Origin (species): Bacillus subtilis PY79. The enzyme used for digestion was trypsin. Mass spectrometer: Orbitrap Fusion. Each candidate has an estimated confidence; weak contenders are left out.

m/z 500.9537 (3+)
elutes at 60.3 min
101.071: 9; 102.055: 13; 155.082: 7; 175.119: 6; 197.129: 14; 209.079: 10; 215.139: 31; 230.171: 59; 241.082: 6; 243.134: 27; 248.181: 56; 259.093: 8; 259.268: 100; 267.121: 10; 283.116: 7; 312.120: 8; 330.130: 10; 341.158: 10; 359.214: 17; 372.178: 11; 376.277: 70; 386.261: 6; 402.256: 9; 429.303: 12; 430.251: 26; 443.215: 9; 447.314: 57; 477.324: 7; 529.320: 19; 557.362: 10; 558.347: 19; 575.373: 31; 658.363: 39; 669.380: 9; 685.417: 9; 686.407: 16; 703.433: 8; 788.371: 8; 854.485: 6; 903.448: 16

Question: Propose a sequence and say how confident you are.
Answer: {"EILEEALQQAK(tmt)": "99%"}

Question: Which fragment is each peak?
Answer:
immonium Q	101.071
a1	102.055
a2	215.139
cleaved tag	230.171
b2	243.134
int. EEA-H2O	312.120
int. EEA	330.130
int. LEE	372.178
y1	376.277
y2-H2O	429.303
int. LEEA	443.215
y2	447.314
y3-H2O	557.362
y3-NH3	558.347
y3	575.373
y4-H2O	685.417
y10++	686.407
y4	703.433

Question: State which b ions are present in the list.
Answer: b2.

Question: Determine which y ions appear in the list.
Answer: y1, y2, y3, y4 and y10.